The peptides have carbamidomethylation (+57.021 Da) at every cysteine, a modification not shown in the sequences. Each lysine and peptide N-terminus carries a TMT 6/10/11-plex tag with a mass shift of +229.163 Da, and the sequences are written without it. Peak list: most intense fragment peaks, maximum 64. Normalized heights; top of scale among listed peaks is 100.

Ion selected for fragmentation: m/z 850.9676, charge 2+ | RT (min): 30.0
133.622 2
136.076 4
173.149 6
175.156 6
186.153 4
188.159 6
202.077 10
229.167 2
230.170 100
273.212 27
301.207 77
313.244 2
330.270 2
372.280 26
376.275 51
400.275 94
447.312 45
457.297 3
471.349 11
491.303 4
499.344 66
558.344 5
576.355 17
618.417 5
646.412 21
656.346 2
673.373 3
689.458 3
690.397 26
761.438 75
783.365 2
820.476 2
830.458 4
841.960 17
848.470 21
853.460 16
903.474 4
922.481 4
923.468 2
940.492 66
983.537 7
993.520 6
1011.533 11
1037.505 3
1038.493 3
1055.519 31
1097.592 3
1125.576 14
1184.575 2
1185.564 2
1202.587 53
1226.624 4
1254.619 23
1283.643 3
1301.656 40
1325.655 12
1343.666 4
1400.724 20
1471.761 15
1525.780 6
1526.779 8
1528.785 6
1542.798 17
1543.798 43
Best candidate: AVVFDSYNEAK 99%
PTMs: only the fixed ones; Molecular formula: C72[13C]8H123N15[15N]2O23; Theoretical neutral mass: 1699.9187 Da; Mass error: +1.2 ppm; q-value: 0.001; Neutral mass: 1699.921 Da; Order not shown by the fragments: none
Annotation: 376.275 [y1], 447.312 [y2], 576.355 [y3], 690.397 [y4], 853.460 [y5], 940.492 [y6], 1055.519 [y7], 1202.587 [y8], 1301.656 [y9], 1400.724 [y10], 301.207 [b1], 400.275 [b2], 499.344 [b3], 646.412 [b4], 761.438 [b5], 848.470 [b6], 1011.533 [b7], 1125.576 [b8], 1254.619 [b9], 1325.655 [b10], 558.344 [y3-H2O], 673.373 [y4-NH3], 922.481 [y6-H2O], 923.468 [y6-NH3], 1037.505 [y7-H2O], 1038.493 [y7-NH3], 1184.575 [y8-H2O], 1185.564 [y8-NH3], 1283.643 [y9-H2O], 830.458 [b6-H2O], 993.520 [b7-H2O], 273.212 [a1], 372.280 [a2], 471.349 [a3], 618.417 [a4], 820.476 [a6], 983.537 [a7], 1226.624 [a9], 841.960 [p-H2O++], 136.076 [imm(Y)], 230.170 [cleaved tag]

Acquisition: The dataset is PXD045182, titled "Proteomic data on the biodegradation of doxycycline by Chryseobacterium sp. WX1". Source species: Chryseobacterium sp. P567. The sample: strain: WX1; material: cells; time: 24 h; medium: doxycycline degradation medium. The proteins had been digested by trypsin. Which instrument and fragmentation? Orbitrap Exploris 480 and HCD.